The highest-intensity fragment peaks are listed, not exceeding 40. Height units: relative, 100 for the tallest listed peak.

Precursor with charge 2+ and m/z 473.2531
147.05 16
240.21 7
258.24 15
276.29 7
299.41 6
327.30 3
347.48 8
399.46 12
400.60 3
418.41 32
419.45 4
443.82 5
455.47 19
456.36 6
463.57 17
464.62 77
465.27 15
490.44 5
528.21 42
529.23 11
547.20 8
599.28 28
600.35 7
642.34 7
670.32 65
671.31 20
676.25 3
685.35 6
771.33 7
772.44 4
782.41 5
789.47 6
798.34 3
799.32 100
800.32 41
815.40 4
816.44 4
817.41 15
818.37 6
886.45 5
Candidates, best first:
#1 RIEEAAEK [99%]
Theoretical neutral mass: 944.4927 Da | Explained intensity: 70% | Protein: Nascent polypeptide-associated complex subunit alpha-like UBA domain-containing protein (BEMITA_LOCUS2064, A0A9P0EYT5) | Protein positions: 72-79 | Neutral mass: 944.492 Da | Residues the ladder does not order: none
Fragment assignments:
147.05 16 y1
240.21 7 ?
258.24 15 ?
276.29 7 ?
299.41 6 ?
327.30 3 ?
347.48 8 ?
399.46 12 ?
400.60 3 ?
418.41 32 y4
419.45 4 y4 iso1
443.82 5 ?
455.47 19 ?
456.36 6 ?
463.57 17 ?
464.62 77 parent-18(2+)
465.27 15 ?
490.44 5 ?
528.21 42 b4
529.23 11 ?
547.20 8 y5
599.28 28 b5
600.35 7 b5 iso1
642.34 7 a6
670.32 65 b6
671.31 20 b6 iso1
676.25 3 y6
685.35 6 ?
771.33 7 ?
772.44 4 ?
782.41 5 b7-17
789.47 6 y7
798.34 3 ?
799.32 100 b7
800.32 41 b7 iso1
815.40 4 ?
816.44 4 ?
817.41 15 ?
818.37 6 ?
886.45 5 ?

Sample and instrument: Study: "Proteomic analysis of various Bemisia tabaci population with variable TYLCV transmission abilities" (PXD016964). The sample was prepared from Bemisia tabaci. The sample: material: whole adult insects; medium: cotton seedlings. Digested with trypsin. Note that the instrument was LTQ Orbitrap Velos. MS2 resolution: low (0.5 m/z tolerance).